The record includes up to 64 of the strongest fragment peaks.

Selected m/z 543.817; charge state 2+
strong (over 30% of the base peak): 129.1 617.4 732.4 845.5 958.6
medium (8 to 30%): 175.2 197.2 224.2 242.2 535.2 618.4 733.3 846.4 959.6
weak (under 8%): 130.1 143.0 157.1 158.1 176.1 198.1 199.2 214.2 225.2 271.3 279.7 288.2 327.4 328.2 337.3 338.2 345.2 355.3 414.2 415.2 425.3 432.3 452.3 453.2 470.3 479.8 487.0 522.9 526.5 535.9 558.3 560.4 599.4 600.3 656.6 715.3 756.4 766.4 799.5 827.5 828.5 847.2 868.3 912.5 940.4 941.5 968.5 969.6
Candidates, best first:
#1 KLLDGQSGIR: 0.99
Mods: none; Matched intensity: 68%; Bonds covered: 9 of 9; Taxon: Mycolicibacterium smegmatis; Residues whose order the peaks leave open: none
Explained peaks: 175.2 y1 | 345.2 y3 | 432.3 y4 | 560.4 y5 | 617.4 y6 | 732.4 y7 | 845.5 y8 | 958.6 y9 | 242.2 b2 | 355.3 b3 | 470.3 b4 | 799.5 b8 | 912.5 b9 | 271.3 y2-NH3 | 415.2 y4-NH3 | 600.3 y6-NH3 | 715.3 y7-NH3 | 827.5 y8-H2O | 224.2 b2-H2O | 337.3 b3-H2O | 214.2 a2 | 535.2 precursor-H2O^2 | 618.4 y6 iso1 | 733.3 y7 iso1 | 846.4 y8 iso1 | 959.6 y9 iso1

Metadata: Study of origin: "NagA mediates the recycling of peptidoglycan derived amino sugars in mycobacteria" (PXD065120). The sample comes from Mycolicibacterium smegmatis. Peptides were produced with trypsin as the protease. Acquisition was done on Orbitrap Fusion. Fragment masses are of low resolution, good to about 0.5 m/z.